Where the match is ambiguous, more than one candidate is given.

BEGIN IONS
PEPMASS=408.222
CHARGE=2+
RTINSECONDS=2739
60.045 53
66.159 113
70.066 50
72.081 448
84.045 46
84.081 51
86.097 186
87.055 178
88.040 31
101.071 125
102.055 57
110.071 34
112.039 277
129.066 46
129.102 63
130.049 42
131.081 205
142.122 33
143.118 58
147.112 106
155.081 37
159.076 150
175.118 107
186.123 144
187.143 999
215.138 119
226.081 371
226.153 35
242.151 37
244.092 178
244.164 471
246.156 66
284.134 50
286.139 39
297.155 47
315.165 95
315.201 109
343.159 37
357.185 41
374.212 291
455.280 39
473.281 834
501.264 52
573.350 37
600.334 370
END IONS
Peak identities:
* 175.118 = y_1+ +R
* 246.156 = y_2+ +A
* 374.212 = y_3+ +Q
* 473.281 = y_4+ +V
* 130.049 = b_1+ +[Acetyl]-S
* 244.092 = b_2+ +N
* 343.159 = b_3+ +V
* 357.185 = y_3-NH3+
* 226.081 = b_2-H2O+
* 102.055 = a_1+
* 315.165 = a_3+
* 60.045 = imm S
* 72.081 = imm V
* 84.045 = imm Q-NH3
* 87.055 = imm N
* 101.071 = imm Q
Candidate: [Acetyl]-SNVVQAR
Confidence: very high
Modified residues: acetylation on the N-terminus; Share of listed intensity explained: 43%; Bonds covered: 6 of 6; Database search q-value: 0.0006; Protein match: Small ribosomal subunit protein uS11A (RPS14A, P06367)

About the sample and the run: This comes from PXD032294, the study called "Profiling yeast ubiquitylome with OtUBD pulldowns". Derived from Saccharomyces cerevisiae. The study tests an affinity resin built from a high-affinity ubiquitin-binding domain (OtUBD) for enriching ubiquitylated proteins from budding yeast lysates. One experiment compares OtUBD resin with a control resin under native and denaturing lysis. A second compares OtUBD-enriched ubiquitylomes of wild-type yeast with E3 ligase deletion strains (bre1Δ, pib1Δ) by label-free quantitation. The sample: material: whole cell lysate, affinity pulldown eluate; medium: YPD; time: mid-exponential phase. Proteolytic enzyme: trypsin. The experiment used Q Exactive as its mass spectrometer.